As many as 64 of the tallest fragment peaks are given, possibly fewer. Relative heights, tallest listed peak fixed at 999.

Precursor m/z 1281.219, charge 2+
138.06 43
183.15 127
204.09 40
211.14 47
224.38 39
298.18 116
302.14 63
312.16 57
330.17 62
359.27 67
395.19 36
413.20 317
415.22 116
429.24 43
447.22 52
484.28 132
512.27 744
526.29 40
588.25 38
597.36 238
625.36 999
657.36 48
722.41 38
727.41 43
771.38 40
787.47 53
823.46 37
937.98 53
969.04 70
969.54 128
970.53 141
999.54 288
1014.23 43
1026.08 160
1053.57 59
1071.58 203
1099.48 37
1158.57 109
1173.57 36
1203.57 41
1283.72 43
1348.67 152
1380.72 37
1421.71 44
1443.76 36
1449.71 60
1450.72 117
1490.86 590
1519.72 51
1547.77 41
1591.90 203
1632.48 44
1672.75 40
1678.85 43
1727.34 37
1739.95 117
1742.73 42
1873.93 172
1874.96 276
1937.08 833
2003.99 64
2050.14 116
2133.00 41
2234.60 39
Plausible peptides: {"PISDVLPTFTPLPALPDNSAGVVLK": "confident"}
Modified residues: none | Chemical formula: C119H193N27O35 | Theoretical neutral mass: 2560.4152 Da | Cleavages seen: 12 of 24 | Source protein: Thyroid receptor-interacting protein 11 (TRIP11, Q15643) | Precursor neutral mass: 2560.423 Da | Order not shown by the fragments: P1-I2, P11-L15, P16-D17, N18-V22, V23-K25
Peak labels:
138.06 43 unknown
183.15 127 a2
204.09 40 unknown
211.14 47 b2
224.38 39 unknown
298.18 116 b3
302.14 63 SDV internal
312.16 57 unknown
330.17 62 unknown
359.27 67 y3
395.19 36 b4-H2O
413.20 317 b4
415.22 116 ISDV internal
429.24 43 unknown
447.22 52 PTFT internal
484.28 132 a5
512.27 744 b5
526.29 40 unknown
588.25 38 unknown
597.36 238 a6
625.36 999 b6
657.36 48 PTFTPL internal
722.41 38 b7
727.41 43 unknown
771.38 40 unknown
787.47 53 y8
823.46 37 b8
937.98 53 unknown
969.04 70 y19++
969.54 128 y19++ iso1
970.53 141 b9
999.54 288 y10
1014.23 43 unknown
1026.08 160 unknown
1053.57 59 b10-H2O
1071.58 203 b10
1099.48 37 unknown
1158.57 109 unknown
1173.57 36 unknown
1203.57 41 unknown
1283.72 43 unknown
1348.67 152 unknown
1380.72 37 unknown
1421.71 44 unknown
1443.76 36 unknown
1449.71 60 unknown
1450.72 117 unknown
1490.86 590 y15
1519.72 51 unknown
1547.77 41 unknown
1591.90 203 y16
1632.48 44 unknown
1672.75 40 unknown
1678.85 43 unknown
1727.34 37 unknown
1739.95 117 unknown
1742.73 42 unknown
1873.93 172 unknown
1874.96 276 unknown
1937.08 833 y19
2003.99 64 unknown
2050.14 116 y20
2133.00 41 unknown
2234.60 39 unknown

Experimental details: Biological source: Homo sapiens. Recorded for this sample: material: cells; strain: 143B.TK- and its rho0 derivative (mixed); method: SILAC labelling, Q Exactive; silac mix: rho0 cells versus parental 143B.TK- cells. Digestion protease: trypsin. Ion dissociation was performed by HCD.